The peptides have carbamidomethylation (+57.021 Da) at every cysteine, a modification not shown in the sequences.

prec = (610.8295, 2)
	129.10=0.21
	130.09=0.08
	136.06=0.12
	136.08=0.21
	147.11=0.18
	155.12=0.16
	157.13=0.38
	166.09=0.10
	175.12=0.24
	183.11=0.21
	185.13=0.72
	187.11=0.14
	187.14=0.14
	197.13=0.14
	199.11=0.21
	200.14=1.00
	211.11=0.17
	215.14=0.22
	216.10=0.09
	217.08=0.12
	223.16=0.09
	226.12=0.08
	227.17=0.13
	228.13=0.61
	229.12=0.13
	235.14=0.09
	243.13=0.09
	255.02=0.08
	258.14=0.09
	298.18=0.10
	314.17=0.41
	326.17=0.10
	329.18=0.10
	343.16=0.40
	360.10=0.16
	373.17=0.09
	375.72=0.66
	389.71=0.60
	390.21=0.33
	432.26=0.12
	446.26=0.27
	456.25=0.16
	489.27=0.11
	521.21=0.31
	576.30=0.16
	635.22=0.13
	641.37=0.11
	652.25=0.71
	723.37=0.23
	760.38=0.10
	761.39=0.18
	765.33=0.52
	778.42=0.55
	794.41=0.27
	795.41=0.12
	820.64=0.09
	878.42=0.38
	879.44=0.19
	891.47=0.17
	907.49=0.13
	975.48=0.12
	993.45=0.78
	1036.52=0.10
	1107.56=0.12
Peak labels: y1 147.11 | y3 390.21 | y4 489.27 | y5 576.30 | y6 723.37 | y7 794.41 | y8 907.49 | y9 1036.52 | y10 1107.56 | b2 185.13 | b3 314.17 | y1-H2O 129.10 | y1-NH3 130.09 | y2-H2O 258.14 | y3-NH3 373.17 | a2 157.13
Peptide matches:
* LAEIAFSVNEK (0.99)
Formula: C55H89N13O18 | Monoisotopic mass: 1219.6449 Da | Precursor mass error: -0.3 ppm | Bond coverage: 9 of 10 | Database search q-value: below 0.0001 | Protein match: ATP-dependent protease ATPase subunit HslU (hslU, Q1LS58) | Organism: Cupriavidus metallidurans | Observed mass: 1219.644 Da | Order taken from the database: N9-E10
Further peaks fit a co-eluting peptide: NLDLIMGCER (2+, m/z 610.79): y1 175.12 | b2 228.13 | b3 343.16 | b4 456.25 | y4 521.21 | y5 652.25 | y6 765.33 | y7 878.42 | y8 993.45

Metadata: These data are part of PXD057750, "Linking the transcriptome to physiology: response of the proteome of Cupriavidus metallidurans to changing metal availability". Species: Cupriavidus metallidurans CH34. Sample details: medium: Tris-buffered mineral salt medium with sodium gluconate. Digested with trypsin. MS/MS on Orbitrap Exploris 480, fragmentation by HCD.